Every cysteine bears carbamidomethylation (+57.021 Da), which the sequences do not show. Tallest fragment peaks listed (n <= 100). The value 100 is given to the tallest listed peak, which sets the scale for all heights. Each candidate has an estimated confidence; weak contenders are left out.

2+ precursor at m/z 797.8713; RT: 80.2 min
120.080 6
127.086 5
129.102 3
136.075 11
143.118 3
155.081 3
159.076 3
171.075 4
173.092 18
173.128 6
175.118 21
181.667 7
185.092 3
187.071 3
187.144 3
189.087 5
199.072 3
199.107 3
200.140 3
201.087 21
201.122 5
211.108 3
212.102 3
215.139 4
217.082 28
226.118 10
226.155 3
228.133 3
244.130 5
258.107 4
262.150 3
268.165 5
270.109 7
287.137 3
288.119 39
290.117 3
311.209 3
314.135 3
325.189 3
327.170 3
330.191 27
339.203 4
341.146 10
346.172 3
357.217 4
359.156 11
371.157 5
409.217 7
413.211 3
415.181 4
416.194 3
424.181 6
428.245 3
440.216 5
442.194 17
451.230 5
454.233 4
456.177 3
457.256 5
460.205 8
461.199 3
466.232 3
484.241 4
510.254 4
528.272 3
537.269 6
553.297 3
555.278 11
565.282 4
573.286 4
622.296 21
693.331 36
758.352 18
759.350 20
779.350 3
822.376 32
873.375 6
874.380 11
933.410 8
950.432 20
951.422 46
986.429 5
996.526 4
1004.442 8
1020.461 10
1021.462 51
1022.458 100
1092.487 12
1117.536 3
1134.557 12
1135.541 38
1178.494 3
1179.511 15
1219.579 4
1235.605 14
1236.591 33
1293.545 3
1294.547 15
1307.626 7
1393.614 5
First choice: TDAATLAQ(+0.98)EAGNFER 0.98
Modified residues: deamidation on Q8
Chemical formula: C66H103N19O27
Share of listed intensity explained: 58%
Bond coverage: 12 of 14
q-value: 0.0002
Precursor neutral mass: 1593.728 Da
Order taken from the database: T1-D2, F13-E14
Ion assignments: 175.118 y1 +R | 451.230 y3 +FE | 565.282 y4 +N | 622.296 y5 +G | 693.331 y6 +A | 822.376 y7 +E | 951.422 y8 +Q(+0.98) | 1022.458 y9 +A | 1135.541 y10 +L | 1236.591 y11 +T | 1307.626 y12 +A | 217.082 b2 +TD | 288.119 b3 +A | 359.156 b4 +A | 460.205 b5 +T | 573.286 b6 +L | 287.137 y2-NH3 | 933.410 y8-H2O | 1004.442 y9-H2O | 1117.536 y10-H2O | 199.072 b2-H2O | 270.109 b3-H2O | 341.146 b4-H2O | 442.194 b5-H2O | 555.278 b6-H2O | 189.087 a2 | 155.081 int. AT-H2O | 159.076 int. DA-CO | 173.092 int. AT | 187.071 int. DA | 187.144 int. TL-CO | 201.087 int. AQ(+0.98) | 215.139 int. TL | 226.118 int. AAT-H2O | 244.130 int. AAT | 258.107 int. DAA | 357.217 int. AATL | 120.080 immonium F

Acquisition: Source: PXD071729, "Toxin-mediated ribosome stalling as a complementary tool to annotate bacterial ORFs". The origin of the sample is Mycobacterium tuberculosis H37Rv. Digestion: trypsin. Run on Orbitrap Eclipse.